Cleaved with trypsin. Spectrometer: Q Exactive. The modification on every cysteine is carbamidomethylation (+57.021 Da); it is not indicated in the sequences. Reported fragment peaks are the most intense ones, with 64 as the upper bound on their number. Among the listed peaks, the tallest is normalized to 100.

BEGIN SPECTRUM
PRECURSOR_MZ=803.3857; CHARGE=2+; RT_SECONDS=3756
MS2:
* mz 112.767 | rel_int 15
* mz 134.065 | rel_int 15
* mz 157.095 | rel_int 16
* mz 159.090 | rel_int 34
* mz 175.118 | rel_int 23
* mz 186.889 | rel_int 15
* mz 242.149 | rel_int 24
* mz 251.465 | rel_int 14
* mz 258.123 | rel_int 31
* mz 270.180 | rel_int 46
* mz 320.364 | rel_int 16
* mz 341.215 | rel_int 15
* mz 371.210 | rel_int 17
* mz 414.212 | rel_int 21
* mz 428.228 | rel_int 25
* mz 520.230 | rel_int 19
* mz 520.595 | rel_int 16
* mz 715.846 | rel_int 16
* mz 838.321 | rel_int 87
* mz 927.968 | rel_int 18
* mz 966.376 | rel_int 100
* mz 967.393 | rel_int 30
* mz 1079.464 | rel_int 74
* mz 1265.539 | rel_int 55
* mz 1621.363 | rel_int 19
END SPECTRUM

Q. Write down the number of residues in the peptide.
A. Length: 14 residues.

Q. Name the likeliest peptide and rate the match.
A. VGIAWLQGTCGQCR
Reliability: near certain, 99%
Close rivals: none close

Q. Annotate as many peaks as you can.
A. 175.118 = y1; 520.230 = y4; 838.321 = y7; 966.376 = y8; 1079.464 = y9; 1265.539 = y10; 157.095 = b2; 270.180 = b3; 341.215 = b4; 242.149 = int. LQ; 258.123 = int. AW; 428.228 = int. WLQ; 159.090 = immonium W

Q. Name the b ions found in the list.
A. b2, b3 and b4.

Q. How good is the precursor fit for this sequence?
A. The mass error is +1.0 ppm, as the calculated m/z is 803.3849.

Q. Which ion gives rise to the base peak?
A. At m/z 966.376 the ion is y8, which denotes the last 8 residues (QGTCGQCR), charge 1+.

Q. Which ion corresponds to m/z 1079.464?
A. m/z 1079.464 = y9; the last 9 residues (LQGTCGQCR), charge 1+.